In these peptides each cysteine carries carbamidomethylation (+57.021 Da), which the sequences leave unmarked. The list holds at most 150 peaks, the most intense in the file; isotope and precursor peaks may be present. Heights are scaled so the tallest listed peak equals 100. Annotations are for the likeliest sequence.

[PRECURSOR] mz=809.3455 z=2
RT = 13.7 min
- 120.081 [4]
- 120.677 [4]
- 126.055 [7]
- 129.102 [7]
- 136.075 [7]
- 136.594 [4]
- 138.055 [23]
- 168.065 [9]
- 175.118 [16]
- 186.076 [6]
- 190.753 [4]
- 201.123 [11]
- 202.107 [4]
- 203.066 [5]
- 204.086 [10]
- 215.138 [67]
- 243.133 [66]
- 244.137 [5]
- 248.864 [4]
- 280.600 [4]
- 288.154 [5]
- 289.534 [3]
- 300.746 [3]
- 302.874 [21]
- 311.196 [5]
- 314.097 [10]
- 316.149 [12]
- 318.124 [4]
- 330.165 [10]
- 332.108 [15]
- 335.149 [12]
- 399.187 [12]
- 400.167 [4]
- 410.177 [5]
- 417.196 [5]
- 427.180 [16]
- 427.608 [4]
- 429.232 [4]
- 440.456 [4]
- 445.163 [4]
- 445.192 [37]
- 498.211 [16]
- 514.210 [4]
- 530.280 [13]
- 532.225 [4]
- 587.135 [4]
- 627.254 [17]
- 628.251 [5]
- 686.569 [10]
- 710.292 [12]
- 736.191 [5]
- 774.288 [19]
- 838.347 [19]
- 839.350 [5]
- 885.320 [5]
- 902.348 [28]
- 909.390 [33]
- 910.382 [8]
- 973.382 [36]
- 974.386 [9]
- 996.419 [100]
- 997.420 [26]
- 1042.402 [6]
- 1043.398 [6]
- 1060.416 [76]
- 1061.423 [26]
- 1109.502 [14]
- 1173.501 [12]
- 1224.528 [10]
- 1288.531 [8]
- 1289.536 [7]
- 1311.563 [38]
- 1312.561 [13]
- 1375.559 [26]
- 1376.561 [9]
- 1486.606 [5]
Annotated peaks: [(136.075, "Imm-Y"), (175.118, "y1"), (201.123, "int(IS)"), (203.066, "int(SD)"), (215.138, "a2"), (243.133, "b2"), (244.137, "b2 13C"), (314.097, "int(ESD-H2O)"), (316.149, "int(SDI)"), (318.124, "y2-NH3"), (330.165, "b3"), (332.108, "int(ESD)"), (335.149, "y2"), (417.196, "a4"), (427.180, "b4-H2O"), (445.192, "b4"), (498.211, "y3"), (627.254, "y4"), (628.251, "y4 13C"), (710.292, "y5-CH4SO"), (774.288, "y5"), (838.347, "y6-CH4SO"), (839.350, "y6-CH4SO 13C"), (885.320, "y6-NH3"), (902.348, "y6"), (909.390, "y7-CH4SO"), (973.382, "y7"), (974.386, "y7 13C"), (996.419, "y8-CH4SO"), (997.420, "y8-CH4SO 13C"), (1042.402, "y8-H2O"), (1043.398, "y8-H2O 13C"), (1060.416, "y8"), (1061.423, "y8 13C"), (1109.502, "y9-CH4SO"), (1173.501, "y9"), (1224.528, "y10-CH4SO"), (1288.531, "y10"), (1289.536, "y10 13C"), (1311.563, "y11-CH4SO"), (1312.561, "y11-CH4SO 13C"), (1375.559, "y11"), (1376.561, "y11 13C")]
Likeliest peptide: LESDISAQM(+15.99)EYCR
Confidence in the match: secure
Matched intensity: 80%
Cleavages seen: 11 of 12
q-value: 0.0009
Protein: Fibrinogen beta chain (Fgb, Q8K0E8)
Position in protein: 202-214
Taxon: Mus musculus
Precursor neutral mass: 1616.676 Da
Order taken from the database: L1-E2

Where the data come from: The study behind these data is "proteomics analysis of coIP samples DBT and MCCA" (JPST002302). Source species: Mus musculus. Sample conditions: treatment: anti-MCCA antibody pull-down. Enzymatic digestion was performed using trypsin. The peptide ions were fragmented by HCD; the mass spectrometer was Q Exactive.